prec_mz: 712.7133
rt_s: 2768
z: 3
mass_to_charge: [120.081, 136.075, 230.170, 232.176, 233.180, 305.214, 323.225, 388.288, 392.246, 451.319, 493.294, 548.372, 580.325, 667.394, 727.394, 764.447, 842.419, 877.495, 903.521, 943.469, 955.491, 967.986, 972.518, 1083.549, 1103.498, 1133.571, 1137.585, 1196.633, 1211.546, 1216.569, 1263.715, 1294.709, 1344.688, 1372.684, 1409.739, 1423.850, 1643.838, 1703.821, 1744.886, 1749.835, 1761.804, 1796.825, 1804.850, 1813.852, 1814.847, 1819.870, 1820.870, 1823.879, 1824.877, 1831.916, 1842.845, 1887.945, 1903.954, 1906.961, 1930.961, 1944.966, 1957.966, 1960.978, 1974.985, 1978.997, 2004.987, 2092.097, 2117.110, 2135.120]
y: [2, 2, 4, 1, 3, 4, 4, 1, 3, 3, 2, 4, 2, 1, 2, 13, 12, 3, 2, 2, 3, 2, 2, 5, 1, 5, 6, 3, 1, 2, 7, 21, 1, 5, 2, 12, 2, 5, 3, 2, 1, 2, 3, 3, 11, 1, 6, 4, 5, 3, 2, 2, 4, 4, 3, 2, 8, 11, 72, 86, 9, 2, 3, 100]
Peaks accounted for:
ion	m/z
y1 +K(tmtpro)	451.32
y3 +SE	667.39
y4 +P	764.45
y8	1294.71
y9 +D	1409.74
y11 +SF	1643.84
y12 +T	1744.89
b1 +(tmtpro)-S	392.25
b2 +T	493.29
b3 +S	580.33
b4 +F	727.39
b5 +D	842.42
b6 +T	943.47
b7 +C(cam)	1103.50
b9 +LR	1372.68
y5-NH3	903.52
a9	1344.69
F immonium	120.08
whole tag	305.21
Candidate sequences:
* (tmtpro)-STSFDTC(cam)LRPSEK(tmtpro) (prob. 0.99)
Mods: a TMTpro tag on the N-terminus, carbamidomethylation on C7 and a TMTpro tag on K13 | Elemental formula: C79[13C]14H152N20[15N]4O30S | Mass error: +0.1 ppm | Bond coverage: 10 of 12 | Protein: Myosin phosphatase Rho-interacting protein (Mprip, Q9ERE6) | Protein positions: 505-517 | Organism: Rattus norvegicus

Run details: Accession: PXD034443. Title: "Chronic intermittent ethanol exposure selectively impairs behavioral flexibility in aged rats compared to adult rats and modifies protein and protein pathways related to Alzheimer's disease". The specimen is from Rattus norvegicus. Sample details: material: hippocampus; time: aged (70 weeks old at start); tmt mix: ethanol gavage and water gavage rats; fraction: 3. Proteolysis was carried out with trypsin. Which instrument? Q Exactive HF.